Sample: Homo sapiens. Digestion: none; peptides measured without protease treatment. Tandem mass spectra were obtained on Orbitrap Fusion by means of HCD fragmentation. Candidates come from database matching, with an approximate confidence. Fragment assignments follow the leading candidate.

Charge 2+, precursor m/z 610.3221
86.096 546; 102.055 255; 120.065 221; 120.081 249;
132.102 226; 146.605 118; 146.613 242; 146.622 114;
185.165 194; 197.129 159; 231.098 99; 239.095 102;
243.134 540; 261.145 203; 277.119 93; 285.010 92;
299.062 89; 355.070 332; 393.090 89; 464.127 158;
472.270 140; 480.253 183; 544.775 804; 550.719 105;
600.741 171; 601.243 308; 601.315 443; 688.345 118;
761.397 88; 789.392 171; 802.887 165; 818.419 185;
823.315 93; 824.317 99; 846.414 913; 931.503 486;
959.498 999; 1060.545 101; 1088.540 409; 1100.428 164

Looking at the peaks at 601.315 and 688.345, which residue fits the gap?
Taking the difference yields 87.030, in agreement with serine (S), residue mass 87.032.

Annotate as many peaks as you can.
132.102 (y1 +L), 261.145 (y2 +E), 472.270 (b4), 601.315 (b5 +E), 688.345 (b6 +S), 789.392 (b7 +T), 846.414 (b8 +G), 959.498 (b9 +L), 480.253 (b9^2+), 1088.540 (b10 +E), 544.775 (b10^2+), 243.134 (y2-H2O), 761.397 (a7), 818.419 (a8), 931.503 (a9), 1060.545 (a10), 86.096 (immonium L/I), 102.055 (immonium E)

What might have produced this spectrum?
RLMAESTGLEL - confident, 99%

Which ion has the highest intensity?
At m/z 959.498: b9, corresponding to the first 9 residues (RLMAESTGL), charge 1+.

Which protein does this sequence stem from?
TAF6-like RNA polymerase II p300/CBP-associated factor-associated factor 65 kDa subunit 6L (TAF6L, Q9Y6J9), residues 18 to 28.